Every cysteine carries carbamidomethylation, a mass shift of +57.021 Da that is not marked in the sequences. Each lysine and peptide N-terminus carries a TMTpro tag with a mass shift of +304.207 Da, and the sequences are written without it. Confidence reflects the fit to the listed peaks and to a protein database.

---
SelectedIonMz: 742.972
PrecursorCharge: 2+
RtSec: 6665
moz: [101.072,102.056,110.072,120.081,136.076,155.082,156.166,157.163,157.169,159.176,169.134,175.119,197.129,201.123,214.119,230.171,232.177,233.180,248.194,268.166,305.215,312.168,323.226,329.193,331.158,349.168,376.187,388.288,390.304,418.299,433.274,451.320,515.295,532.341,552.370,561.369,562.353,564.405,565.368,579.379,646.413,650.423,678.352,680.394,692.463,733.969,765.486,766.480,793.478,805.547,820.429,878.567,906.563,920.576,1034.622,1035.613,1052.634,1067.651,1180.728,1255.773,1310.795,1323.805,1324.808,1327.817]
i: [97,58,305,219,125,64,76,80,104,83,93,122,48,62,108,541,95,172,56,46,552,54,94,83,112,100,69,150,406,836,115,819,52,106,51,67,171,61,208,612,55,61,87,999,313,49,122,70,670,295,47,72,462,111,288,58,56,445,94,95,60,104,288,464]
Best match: LFDLIQK
Estimated confidence: 0.99
Modifications: only the fixed ones | Calculated mass: 1483.9259 Da | Backbone bonds with an ion: 6 of 6 | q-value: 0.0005 | From protein: Dual specificity protein kinase CLK1 (CLK1, P49759) | Species: Homo sapiens | Precursor neutral mass: 1483.929 Da
Marked peaks: y1 at 451.320 | y2 at 579.379 | y3 at 692.463 | y4 at 805.547 | y5 at 920.576 | y6 at 1067.651 | b1 at 418.299 | b2 at 565.368 | b3 at 680.394 | b4 at 793.478 | b5 at 906.563 | b6 at 1034.622 | y2-H2O at 561.369 | y2-NH3 at 562.353 | a1 at 390.304 | a4 at 765.486 | a5 at 878.567 | precursor-H2O 2+ at 733.969 | int(FDL) at 376.187 | imm Q at 101.072 | imm F at 120.081 | tag ion at 305.215

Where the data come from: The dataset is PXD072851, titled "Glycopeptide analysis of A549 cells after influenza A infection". Cells lysed in strong lysis buffer, trypsin digestion, TMT labelling, glycopeptide enrichment with phenylboronic acid beads (glyco proteome), off-line pre-fractionation, nano-LC-MS/MS on Orbitrap (Q Exactive Plus / Exploris 480). The sample: organism: Homo sapiens; influenza A virus; strain: A549; material: cells; fraction: F14. Digestion: trypsin. Fragmentation was carried out by HCD.